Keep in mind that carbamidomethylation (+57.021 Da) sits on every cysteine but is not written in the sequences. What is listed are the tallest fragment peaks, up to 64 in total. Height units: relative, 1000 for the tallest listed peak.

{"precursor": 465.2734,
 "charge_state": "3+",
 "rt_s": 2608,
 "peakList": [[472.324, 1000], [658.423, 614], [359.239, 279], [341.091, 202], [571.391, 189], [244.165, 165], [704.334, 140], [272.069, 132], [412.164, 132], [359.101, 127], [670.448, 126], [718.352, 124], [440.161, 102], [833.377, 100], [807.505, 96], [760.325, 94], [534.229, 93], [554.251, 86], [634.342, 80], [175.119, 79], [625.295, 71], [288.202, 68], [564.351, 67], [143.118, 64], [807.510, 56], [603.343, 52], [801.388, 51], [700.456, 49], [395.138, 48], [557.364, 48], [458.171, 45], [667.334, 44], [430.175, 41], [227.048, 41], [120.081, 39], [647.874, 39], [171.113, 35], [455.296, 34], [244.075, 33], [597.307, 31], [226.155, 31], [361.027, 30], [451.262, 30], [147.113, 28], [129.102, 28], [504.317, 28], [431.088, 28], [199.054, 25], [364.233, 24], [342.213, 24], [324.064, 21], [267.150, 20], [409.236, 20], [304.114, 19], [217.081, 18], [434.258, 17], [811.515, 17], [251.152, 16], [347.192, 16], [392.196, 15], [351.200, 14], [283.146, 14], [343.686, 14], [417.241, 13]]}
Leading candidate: VASESLHLLSLPK
Reliability: 90%
Modifications: none | Molecular formula: C63H108N16O19 | From protein: cGMP-dependent protein kinase (CPKG1, Q695H0) | Location: 514-526
Annotation: 129.102 -> y1-H2O | 143.118 -> a2 | 147.113 -> y1 | 171.113 -> b2 | 226.155 -> y2-H2O | 244.165 -> y2 | 504.317 -> y9++ | 557.364 -> y5 | 603.343 -> y11-H2O++ | 647.874 -> y12++ | 670.448 -> y6 | 807.510 -> y7

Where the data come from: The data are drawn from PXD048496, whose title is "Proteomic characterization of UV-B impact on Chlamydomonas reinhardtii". Species sampled: Chlamydomonas reinhardtii. Digest: trypsin. Instrument for these spectra: Q Exactive HF.